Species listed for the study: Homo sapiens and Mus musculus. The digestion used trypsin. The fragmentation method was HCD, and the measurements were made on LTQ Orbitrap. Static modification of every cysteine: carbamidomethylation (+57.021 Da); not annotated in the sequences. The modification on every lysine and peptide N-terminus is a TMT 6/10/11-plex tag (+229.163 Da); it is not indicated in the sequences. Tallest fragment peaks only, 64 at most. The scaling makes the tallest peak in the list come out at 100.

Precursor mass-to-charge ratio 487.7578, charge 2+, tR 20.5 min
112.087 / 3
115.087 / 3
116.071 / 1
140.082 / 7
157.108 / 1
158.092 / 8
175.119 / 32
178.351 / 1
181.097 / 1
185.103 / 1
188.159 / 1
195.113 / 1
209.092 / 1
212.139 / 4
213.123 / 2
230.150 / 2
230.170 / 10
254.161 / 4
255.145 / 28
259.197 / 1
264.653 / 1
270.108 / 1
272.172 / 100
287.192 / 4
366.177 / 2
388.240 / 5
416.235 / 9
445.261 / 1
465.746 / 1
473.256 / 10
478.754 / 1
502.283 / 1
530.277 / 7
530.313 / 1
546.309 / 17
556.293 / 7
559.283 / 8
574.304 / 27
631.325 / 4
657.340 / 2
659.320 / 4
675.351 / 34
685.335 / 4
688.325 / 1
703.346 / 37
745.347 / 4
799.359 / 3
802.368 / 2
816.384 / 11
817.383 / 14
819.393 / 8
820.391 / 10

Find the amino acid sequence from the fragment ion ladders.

The 2+ precursor ion, m/z 487.7578, has neutral mass 973.501 Da.

y series, read from the C-terminus, starting from water plus a proton (19.018):
y1 175.119: +156.101 = R
y2 272.172: +97.053 = P
y? 559.283: +287.111 = a gap, perhaps T + W
y? 688.325: +129.042 = E
From: last y ion; to: whole peptide (MH+); difference: 286.18 = G with the terminal +229.16

b series from the N-terminal end, starting value H+ (1.007):
b1 287.192: +286.185 = G with the terminal +229.16
b2 416.235: +129.043 = E
b3 473.256: +57.021 = G
b4 574.304: +101.048 = T
b5 703.346: +129.042 = E
Gap from the last b ion to MH+ - H2O: 253.15 = a gap, perhaps P + R

This spectrum was matched to GEGTEPR, which has a computed mass of 973.503 Da.

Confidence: 99%
Labelled peaks:
112.09 imm. R-NH3
157.11 y1-H2O
158.09 y1-NH3
175.12 y1
230.17 whole tag
254.16 y2-H2O
255.15 y2-NH3
259.20 a1
272.17 y2
287.19 b1
388.24 a2
416.24 b2
445.26 a3
473.26 b3
478.75 prec-H2O++
546.31 a4
556.29 b4-H2O
559.28 y5
574.30 b4
675.35 a5
685.34 b5-H2O
688.33 y6
703.35 b5